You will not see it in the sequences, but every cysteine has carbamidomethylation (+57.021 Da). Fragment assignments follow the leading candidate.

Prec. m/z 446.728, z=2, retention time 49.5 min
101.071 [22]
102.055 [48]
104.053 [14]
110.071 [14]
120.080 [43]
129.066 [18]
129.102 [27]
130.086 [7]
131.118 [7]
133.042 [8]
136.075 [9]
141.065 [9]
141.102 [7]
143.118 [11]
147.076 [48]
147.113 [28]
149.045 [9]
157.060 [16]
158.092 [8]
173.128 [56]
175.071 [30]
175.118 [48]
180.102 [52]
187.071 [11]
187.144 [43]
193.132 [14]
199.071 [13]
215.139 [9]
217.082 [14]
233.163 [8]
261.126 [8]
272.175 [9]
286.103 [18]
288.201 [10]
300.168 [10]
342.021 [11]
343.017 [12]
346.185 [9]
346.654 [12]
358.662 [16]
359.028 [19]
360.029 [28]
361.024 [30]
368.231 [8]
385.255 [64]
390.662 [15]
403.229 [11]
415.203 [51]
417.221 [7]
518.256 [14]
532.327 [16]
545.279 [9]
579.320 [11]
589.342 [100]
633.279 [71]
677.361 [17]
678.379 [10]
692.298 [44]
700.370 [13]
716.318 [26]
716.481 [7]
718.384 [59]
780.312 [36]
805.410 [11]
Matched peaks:
imm E: 102.055
imm F: 120.080
a2: 147.076
b2-18: 157.060
y1-17: 158.092
b2: 175.071
y1: 175.118
b3-18: 286.103
y2: 288.201
y3-17: 368.231
y3: 385.255
y4: 532.327
y5: 589.342
y6-18: 700.370
y6: 718.384
y7: 805.410
Match: SSEGFPIR
How sure: very strong, 99%
Monoisotopic mass: 891.4450 Da
Cleavages seen: 7 of 7
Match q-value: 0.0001
Organism: Cricetulus griseus
Neutral mass: 891.441 Da
Residues whose order the peaks leave open: none
Probably co-isolated: LM(ox)DDLDR (2+, m/z 447.20): b2 261.126, y3 403.229, y4 518.256, y5 633.279, y6 780.312

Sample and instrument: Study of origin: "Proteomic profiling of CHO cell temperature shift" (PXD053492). The sample analysed here came from Cricetulus griseus. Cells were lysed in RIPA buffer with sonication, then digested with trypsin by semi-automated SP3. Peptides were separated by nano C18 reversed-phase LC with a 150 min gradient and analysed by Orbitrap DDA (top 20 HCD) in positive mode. The sample: strain: CHO-K1 (monoclonal antibody producing); material: cells; medium: SFM-II; treatment: temperature shift to 31 °C. Protease: trypsin. Which instrument and fragmentation? Orbitrap Eclipse and HCD.